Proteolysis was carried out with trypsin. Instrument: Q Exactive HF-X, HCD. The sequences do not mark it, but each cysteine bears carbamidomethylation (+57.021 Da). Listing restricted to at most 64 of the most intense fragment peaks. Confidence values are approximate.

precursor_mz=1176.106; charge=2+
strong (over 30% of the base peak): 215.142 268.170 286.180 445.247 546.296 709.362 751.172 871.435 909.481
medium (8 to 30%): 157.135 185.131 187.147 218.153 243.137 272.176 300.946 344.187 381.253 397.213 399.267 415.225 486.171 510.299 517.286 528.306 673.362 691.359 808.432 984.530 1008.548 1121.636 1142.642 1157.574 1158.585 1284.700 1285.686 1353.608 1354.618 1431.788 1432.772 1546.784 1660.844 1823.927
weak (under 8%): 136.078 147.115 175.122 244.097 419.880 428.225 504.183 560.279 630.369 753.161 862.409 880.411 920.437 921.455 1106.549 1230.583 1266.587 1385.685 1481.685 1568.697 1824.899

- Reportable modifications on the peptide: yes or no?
  No reportable modification.

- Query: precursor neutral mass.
  The value is 2350.197 Da, the product of (m/z − 1.00728) and 2.

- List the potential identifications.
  {"AITLEYNDFYLVTVYTPNSK": 0.90}

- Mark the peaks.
  y4 445.247
y8 909.481
y5 546.296
y6 709.362
b3 286.180
IT internal 215.142
b3-H2O 268.170
y9 1008.548
y10 1121.636
y11 1284.700
IT-CO internal 187.147
y7 808.432
b5 528.306
b2 185.131
b4-H2O 381.253
y14 1660.844
TLE internal 344.187
b4 399.267
a2 157.135
LE internal 243.137
b5-H2O 510.299
b6-H2O 673.362
b10 1230.583
y1 147.115
immonium Y 136.078

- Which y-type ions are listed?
  y1, y4, y5, y6, y7, y8, y9, y10, y11 and y14.

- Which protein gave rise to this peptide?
  Apurinic/apyrimidinic endonuclease (xth, A0A1D2LXK3, Brochothrix thermosphacta), residues 91 to 110.